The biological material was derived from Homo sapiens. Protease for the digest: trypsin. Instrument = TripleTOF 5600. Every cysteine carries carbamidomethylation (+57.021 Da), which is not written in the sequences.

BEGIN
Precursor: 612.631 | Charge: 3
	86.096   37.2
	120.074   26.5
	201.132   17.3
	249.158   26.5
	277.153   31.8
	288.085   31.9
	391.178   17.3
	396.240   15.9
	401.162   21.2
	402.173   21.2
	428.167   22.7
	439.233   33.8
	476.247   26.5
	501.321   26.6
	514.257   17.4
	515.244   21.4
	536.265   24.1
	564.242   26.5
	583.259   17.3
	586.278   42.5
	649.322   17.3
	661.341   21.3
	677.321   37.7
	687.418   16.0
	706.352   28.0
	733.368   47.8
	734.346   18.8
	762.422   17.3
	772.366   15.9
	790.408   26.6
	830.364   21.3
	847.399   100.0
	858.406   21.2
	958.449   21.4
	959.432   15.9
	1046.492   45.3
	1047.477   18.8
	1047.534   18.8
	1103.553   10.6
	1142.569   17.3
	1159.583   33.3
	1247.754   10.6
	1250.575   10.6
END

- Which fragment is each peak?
  immonium L/I 86.096; b3 288.085; b4 401.162; y8-NH3(2+) 515.244; b5 564.242; y4 586.278; a6 649.322; b6 677.321; y5 733.368; b7 790.408; y6-NH3 830.364; y6 847.399; y7-NH3 958.449; y8 1046.492; b10 1103.553; y9-NH3 1142.569; y9 1159.583

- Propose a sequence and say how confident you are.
  DGDLYILAQNFFYEK
Conf.: high, 99%